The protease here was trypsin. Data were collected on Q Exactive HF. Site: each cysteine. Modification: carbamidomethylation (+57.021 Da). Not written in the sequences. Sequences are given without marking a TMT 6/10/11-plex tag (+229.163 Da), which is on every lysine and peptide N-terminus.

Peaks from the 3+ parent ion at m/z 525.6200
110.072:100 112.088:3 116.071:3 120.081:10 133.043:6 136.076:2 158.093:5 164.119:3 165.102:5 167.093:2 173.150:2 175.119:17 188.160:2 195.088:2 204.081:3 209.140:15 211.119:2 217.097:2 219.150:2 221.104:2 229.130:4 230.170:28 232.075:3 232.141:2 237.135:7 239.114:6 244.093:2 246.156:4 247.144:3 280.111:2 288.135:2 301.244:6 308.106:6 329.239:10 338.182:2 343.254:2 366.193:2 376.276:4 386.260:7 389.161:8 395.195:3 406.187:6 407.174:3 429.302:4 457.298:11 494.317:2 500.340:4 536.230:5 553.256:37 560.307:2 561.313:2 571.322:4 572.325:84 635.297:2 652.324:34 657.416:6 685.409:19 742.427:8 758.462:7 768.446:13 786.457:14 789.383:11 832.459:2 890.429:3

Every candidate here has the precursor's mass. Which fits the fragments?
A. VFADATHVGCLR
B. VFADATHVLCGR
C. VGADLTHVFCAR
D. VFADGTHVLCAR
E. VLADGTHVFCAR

It is C, VGADLTHVFCAR. Number of matched b and y ions: 2 for A, 3 for B, 14 for C, 4 for D and 11 for E.

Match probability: 90%
Ion assignments:
- 110.072: H immonium
- 112.088: R-17 immonium
- 120.081: F immonium
- 133.043: C(cam) immonium
- 158.093: y1-17
- 175.119: y1
- 204.081: int(CA-28)
- 209.140: int(HV-28)
- 211.119: int(TH-28)
- 219.150: int(VF-28)
- 221.104: int(TH-18)
- 229.130: y2-17
- 230.170: tag ion
- 232.075: int(CA)
- 237.135: int(HV)
- 239.114: int(TH)
- 244.093: int(GAD)
- 246.156: y2
- 247.144: int(VF)
- 280.111: int(FC-28)
- 301.244: a1
- 308.106: int(FC)
- 329.239: b1
- 338.182: int(THV)
- 386.260: b2
- 389.161: y3-17
- 395.195: y6(2+)
- 406.187: y3
- 407.174: int(VFC)
- 429.302: a3
- 457.298: b3
- 536.230: y4-17
- 553.256: y4
- 572.325: b4
- 635.297: y5-17
- 652.324: y5
- 657.416: a5
- 685.409: b5
- 758.462: a6
- 768.446: b6-18
- 786.457: b6
- 789.383: y6
- 890.429: y7